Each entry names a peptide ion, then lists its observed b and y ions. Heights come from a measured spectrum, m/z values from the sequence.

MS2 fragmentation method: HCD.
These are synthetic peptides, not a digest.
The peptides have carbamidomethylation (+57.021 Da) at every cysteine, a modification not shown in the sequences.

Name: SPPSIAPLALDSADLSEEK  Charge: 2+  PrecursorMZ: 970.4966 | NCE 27
147.113   0.03 (y1+), 185.092   0.30 (b2+),
276.155   0.04 (y2+), 282.145   0.11 (b3+),
369.177   0.13 (b4+), 482.261   0.24 (b5+),
492.230   0.06 (y4+), 553.298   0.73 (b6+),
605.314   0.09 (y5+), 694.351   0.05 (y13++),
720.341   0.04 (y6+), 763.435   0.03 (b8+),
834.472   0.04 (b9+), 926.981   0.27 (y18++),
947.556   0.03 (b10+), 993.437   0.12 (y9+),
1106.521   0.10 (y10+), 1177.558   0.09 (y11+),
1290.642   0.03 (y12+), 1387.695   1.00 (y13+),
1458.732   0.43 (y14+), 1571.816   0.05 (y15+),
1658.848   0.04 (y16+), 1755.901   0.16 (y17+)

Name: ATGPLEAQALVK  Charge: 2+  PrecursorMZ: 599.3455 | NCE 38
147.113   0.35 (y1+), 173.092   0.15 (b2+),
230.114   0.02 (b3+), 246.181   0.28 (y2+),
327.166   0.02 (b4+), 359.265   0.17 (y3+),
430.302   0.24 (y4+), 440.250   0.03 (b5+),
484.792   0.32 (y9++), 558.361   0.15 (y5+),
569.293   0.01 (b6+), 629.398   0.75 (y6+),
758.441   1.00 (y7+), 768.389   0.02 (b8+),
871.525   0.57 (y8+), 968.578   0.12 (y9+),
1025.599   0.18 (y10+)

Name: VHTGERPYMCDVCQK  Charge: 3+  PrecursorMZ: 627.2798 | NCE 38
147.113   0.21 (y1+), 237.135   1.00 (b2+),
275.171   0.11 (y2+), 338.182   0.09 (b3+),
435.202   0.21 (y3+), 534.270   0.12 (y4+),
536.256   0.02 (b9++), 649.297   0.03 (y5+),
673.784   0.16 (b11++), 771.829   0.11 (y12++),
809.328   0.07 (y6+), 822.352   0.24 (y13++),
940.369   0.04 (y7+), 1200.485   0.05 (y9+),
1346.562   0.06 (b11+)